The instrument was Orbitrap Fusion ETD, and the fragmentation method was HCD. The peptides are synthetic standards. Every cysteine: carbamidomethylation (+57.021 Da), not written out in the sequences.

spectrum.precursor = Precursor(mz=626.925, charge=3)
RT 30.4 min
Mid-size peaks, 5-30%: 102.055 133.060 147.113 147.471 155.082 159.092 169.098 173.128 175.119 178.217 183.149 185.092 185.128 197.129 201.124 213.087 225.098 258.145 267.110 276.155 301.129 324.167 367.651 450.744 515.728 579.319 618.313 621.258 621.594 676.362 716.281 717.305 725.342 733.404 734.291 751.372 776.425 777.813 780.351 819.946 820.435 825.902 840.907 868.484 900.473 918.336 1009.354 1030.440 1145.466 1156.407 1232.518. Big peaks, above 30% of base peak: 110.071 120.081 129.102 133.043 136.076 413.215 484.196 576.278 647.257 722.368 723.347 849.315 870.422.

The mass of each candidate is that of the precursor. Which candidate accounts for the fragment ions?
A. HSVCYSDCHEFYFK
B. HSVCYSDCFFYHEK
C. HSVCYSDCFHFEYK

Answer: B
Tally of matched b and y ions: 14 for A, 19 for B and 16 for C.

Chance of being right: 0.99
Matched peaks:
m/z 102.055: imm. E
m/z 110.071: imm. H
m/z 120.081: imm. F
m/z 129.102: y(1)-H2O
m/z 133.043: imm. C(cam)
m/z 136.076: imm. Y
m/z 147.113: y(1)
m/z 225.098: b(2)
m/z 258.145: y(2)-H2O
m/z 267.110: internal HE
m/z 276.155: y(2)
m/z 301.129: internal YH
m/z 324.167: b(3)
m/z 367.651: b(6)(2+)
m/z 413.215: y(3)
m/z 484.196: b(4)
m/z 515.728: y(7)(2+)
m/z 576.278: y(4)
m/z 621.258: precursor-NH3(3+)
m/z 647.257: b(5)
m/z 716.281: b(6)-H2O
m/z 723.347: y(5)
m/z 734.291: b(6)
m/z 849.315: b(7)
m/z 870.422: y(6)
m/z 1009.354: b(8)
m/z 1030.440: y(7)
m/z 1145.466: y(8)
m/z 1156.407: b(9)
m/z 1232.518: y(9)